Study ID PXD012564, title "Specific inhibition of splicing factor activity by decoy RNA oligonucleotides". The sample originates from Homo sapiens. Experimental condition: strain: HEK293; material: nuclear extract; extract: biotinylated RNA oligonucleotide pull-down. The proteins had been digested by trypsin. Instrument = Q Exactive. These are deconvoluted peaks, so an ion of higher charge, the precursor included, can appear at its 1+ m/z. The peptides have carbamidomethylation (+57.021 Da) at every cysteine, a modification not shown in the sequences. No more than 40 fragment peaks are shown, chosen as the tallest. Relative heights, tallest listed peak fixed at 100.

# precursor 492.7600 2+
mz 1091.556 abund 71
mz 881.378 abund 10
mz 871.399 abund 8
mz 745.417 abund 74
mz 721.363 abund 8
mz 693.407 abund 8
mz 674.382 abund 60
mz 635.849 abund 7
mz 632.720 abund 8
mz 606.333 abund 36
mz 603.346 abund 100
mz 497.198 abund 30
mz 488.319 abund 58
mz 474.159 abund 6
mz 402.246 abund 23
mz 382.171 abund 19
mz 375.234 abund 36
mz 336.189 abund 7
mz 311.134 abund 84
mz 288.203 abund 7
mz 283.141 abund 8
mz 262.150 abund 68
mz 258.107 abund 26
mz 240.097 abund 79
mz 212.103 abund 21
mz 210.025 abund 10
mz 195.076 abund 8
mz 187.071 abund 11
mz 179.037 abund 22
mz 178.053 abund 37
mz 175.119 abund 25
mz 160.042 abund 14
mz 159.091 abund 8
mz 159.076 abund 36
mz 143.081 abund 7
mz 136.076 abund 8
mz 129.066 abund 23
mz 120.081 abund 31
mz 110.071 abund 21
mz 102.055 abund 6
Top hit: [-17.0265]-QQAADLISR
Confidence: high, 99%
Molecular formula: C41H69N13O15 | Monoisotopic mass: 983.5036 Da | Error: +1.9 ppm | Matched intensity: 66% | Backbone bonds with an ion: 7 of 8 | From protein: Splicing factor 3B subunit 1 (SF3B1, O75533) | Position in protein: 949-957 | Observed mass: 983.505 Da | Order taken from the database: Q1-Q2
Peak identities: 603.346 = y5+, 311.134 = b3+, 240.097 = b2+, 745.417 = y7+, 262.150 = y2+, 674.382 = y6+, 488.319 = y4+, 159.076 = int(AD-CO), 375.234 = y3+, 497.198 = b5+, 258.107 = int(AAD), 175.119 = y1+, 212.103 = a2+, 382.171 = b4+, 187.071 = int(AD), 283.141 = a3+, 143.081 = int(AA)